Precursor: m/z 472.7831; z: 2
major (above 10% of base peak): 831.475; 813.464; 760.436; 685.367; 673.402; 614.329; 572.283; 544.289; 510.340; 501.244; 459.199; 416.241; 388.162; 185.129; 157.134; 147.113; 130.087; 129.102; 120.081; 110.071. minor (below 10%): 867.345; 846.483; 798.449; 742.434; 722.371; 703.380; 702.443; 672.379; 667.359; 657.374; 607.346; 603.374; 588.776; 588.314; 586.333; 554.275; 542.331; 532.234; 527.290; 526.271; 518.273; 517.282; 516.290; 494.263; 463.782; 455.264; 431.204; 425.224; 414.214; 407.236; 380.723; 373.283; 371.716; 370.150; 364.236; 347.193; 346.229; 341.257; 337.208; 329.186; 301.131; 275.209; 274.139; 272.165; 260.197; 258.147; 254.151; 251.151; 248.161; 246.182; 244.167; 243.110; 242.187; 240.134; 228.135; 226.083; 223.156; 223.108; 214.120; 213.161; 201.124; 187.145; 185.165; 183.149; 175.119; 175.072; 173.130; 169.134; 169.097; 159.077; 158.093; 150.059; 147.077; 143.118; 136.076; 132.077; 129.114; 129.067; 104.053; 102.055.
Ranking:
  IPMTELLK - 90%
Formula: C43H77N9O12S; Calculated monoisotopic mass: 943.5412 Da; Error: +11.0 ppm; Bond coverage: 5 of 7; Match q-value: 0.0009; Source protein: O-antigen/teichoic acid export membrane protein (HNP86_001546, A0A7J9NWK5); Taxon: Methanococcus maripaludis; Precursor neutral mass: 943.552 Da; Order not shown by the fragments: P2-M3, T4-E5
Peak identities:
m/z 102.055: imm E
m/z 104.053: imm M
m/z 129.102: y1-H2O
m/z 130.087: y1-NH3
m/z 147.113: y1
m/z 183.149: a2
m/z 242.187: y2-H2O
m/z 260.197: y2
m/z 373.283: y3
m/z 407.236: y7-H2O++
m/z 416.241: y7++
m/z 425.224: b4-H2O
m/z 463.782: parent-H2O++
m/z 554.275: b5-H2O
m/z 572.283: b5
m/z 586.333: y5-NH3
m/z 603.374: y5
m/z 657.374: a6
m/z 667.359: b6-H2O
m/z 685.367: b6
m/z 798.449: b7
m/z 813.464: y7-H2O
m/z 831.475: y7

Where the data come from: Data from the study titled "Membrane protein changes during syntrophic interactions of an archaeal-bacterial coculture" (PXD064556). Organisms in this study: Nitratidesulfovibrio vulgaris str. Hildenborough and Methanococcus maripaludis S2. Recorded for this sample: treatment: monoculture; material: whole cells; medium: CCMA medium, anaerobic, 37 °C; time: stationary phase. The protease here was trypsin. The spectra come from Orbitrap Exploris 480, and fragmentation was by HCD.